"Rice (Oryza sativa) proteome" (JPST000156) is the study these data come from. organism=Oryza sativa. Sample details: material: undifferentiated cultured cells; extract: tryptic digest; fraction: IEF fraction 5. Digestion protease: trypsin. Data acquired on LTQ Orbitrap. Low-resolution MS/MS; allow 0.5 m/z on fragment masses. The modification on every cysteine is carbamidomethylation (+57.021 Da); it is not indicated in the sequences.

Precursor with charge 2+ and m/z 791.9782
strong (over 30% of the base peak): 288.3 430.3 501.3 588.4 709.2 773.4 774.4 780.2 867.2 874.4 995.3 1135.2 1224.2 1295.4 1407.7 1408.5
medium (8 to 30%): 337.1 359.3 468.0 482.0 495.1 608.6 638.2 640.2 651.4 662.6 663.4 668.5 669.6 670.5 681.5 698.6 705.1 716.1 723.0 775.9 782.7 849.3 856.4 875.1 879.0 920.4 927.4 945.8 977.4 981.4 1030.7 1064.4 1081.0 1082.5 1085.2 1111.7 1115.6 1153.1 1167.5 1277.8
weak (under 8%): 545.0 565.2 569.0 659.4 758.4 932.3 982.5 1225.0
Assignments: 288.3 (y2 +LR), 359.3 (y3 +A), 430.3 (y4 +A), 501.3 (y5 +A), 588.4 (y6 +S), 716.1 (y7 +Q), 874.4 (y9 +AS), 1115.6 (y12 +GLA), 468.0 (b5), 638.2 (b7 +GL), 709.2 (b8 +A), 780.2 (b9 +A), 867.2 (b10 +S), 995.3 (b11 +Q), 1082.5 (b12 +S), 1295.4 (b15 +AAA), 856.4 (y9-H2O), 927.4 (y10-H2O), 337.1 (b4-H2O), 849.3 (b10-H2O), 977.4 (b11-H2O), 782.7 (p-H2O 2+)
Best candidate: ALAVLGLAASQSAAALR (prob. 99%)
Modified residues: none
Molecular formula: C69H123N21O21
Calculated monoisotopic mass: 1581.9202 Da
Mass error: +13.6 ppm
Explained intensity: 50%
Backbone bonds with an ion: 10 of 16
Precursor neutral mass: 1581.942 Da
Residues whose order the peaks leave open: A1-L5, G6-L7, L16-R17